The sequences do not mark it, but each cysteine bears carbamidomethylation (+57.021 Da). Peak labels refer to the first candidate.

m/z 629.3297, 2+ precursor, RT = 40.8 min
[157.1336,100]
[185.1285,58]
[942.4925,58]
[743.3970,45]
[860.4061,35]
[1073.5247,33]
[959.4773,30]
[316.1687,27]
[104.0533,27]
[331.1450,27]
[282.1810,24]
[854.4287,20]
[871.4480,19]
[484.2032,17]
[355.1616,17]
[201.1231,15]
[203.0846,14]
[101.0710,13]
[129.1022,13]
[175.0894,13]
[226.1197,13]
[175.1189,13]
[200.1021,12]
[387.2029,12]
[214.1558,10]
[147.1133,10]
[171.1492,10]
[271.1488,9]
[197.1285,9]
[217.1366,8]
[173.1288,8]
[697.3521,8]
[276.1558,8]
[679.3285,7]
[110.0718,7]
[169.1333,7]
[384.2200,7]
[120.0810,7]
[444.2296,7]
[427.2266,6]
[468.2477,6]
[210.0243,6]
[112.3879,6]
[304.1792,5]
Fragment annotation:
101.0710 immonium Q
104.0533 immonium M
129.1022 y1-H2O
147.1133 y1
157.1336 a2
175.0894 int(MA-CO)
185.1285 b2
200.1021 int(AQ)
203.0846 int(MA)
226.1197 int(PQ)
276.1558 y2
316.1687 b3
331.1450 int(MAQ)
355.1616 int(PQE)
387.2029 b4
427.2266 y7-H2O++
444.2296 int(IMAQ)
468.2477 int(LPQE)
484.2032 int(PQEE)
743.3970 y6
854.4287 y7-NH3
871.4480 y7
942.4925 y8
1073.5247 y9
Ranking:
  AIMAQLPQEEK, probability 99%
Modified residues: none
Neutral mass: 1256.645 Da

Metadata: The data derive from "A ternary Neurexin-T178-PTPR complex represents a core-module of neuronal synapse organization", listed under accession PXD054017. Species listed for the study: Mus musculus and Rattus norvegicus. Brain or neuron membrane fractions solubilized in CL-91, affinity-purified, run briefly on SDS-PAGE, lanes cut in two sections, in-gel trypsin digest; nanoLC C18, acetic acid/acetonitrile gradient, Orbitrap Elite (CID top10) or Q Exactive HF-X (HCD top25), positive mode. Recorded for this sample: genotype: T178B knockdown (shRNA); treatment: affinity purification with anti-PTPRS; method: Q Exactive HF-X, HCD top25. enzyme=trypsin.